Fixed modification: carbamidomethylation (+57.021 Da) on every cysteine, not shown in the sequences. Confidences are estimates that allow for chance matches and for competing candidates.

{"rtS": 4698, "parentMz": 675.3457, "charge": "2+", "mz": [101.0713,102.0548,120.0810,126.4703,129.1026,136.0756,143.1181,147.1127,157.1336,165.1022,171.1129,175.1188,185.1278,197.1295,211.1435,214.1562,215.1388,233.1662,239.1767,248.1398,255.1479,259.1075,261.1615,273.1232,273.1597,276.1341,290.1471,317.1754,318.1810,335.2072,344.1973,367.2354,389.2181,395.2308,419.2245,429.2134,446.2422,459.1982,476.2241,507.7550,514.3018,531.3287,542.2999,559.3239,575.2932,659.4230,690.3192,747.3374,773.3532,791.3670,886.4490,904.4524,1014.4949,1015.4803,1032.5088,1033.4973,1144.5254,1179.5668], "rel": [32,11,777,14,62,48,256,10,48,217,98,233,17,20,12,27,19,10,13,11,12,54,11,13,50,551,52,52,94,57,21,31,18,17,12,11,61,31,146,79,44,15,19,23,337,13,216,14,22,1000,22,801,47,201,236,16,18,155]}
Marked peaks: y6 = 791.37 | y7 = 904.45 | immonium F = 120.08 | internal-FQ = 276.13 | y4 = 575.29 | a2 = 143.12 | y8 = 1032.51 | y1 = 175.12 | y5 = 690.32 | y8-NH3 = 1015.48 | y3 = 476.22 | b2 = 171.11 | b3 = 318.18 | y8-H2O++ = 507.76 | b4 = 446.24 | y2 = 290.15 | y8-H2O = 1014.49 | immonium Q = 101.07 | y3-NH3 = 459.20 | b5 = 559.32 | y7-H2O = 886.45 | y6-H2O = 773.35 | internal-IT-H2O = 197.13 | b5-NH3 = 542.30 | internal-IT = 215.14 | internal-IFQ = 389.22 | a5 = 531.33 | b4-NH3 = 429.21 | internal-IF = 261.16 | internal-FQ-CO = 248.14 | internal-IF-CO = 233.17
Proposed sequence: GIFQITDVWDR 0.99
Formula: C62H92N16O18
Calculated mass: 1348.6776 Da
Protein: Nucleoporin POM152 (SMACR_03501, A0A8S8ZKJ1)
Position in protein: 823-833

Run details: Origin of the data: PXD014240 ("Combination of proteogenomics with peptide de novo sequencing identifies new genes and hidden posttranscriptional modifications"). The origin of the sample is Sordaria macrospora. The sample: strain: R19027 (wild type); genotype: wild type; genome: PRJNA391581; material: mycelium; time: 7 days; medium: BMM liquid medium; method: trypsin digestion, pH 8. Proteins were proteolysed with trypsin.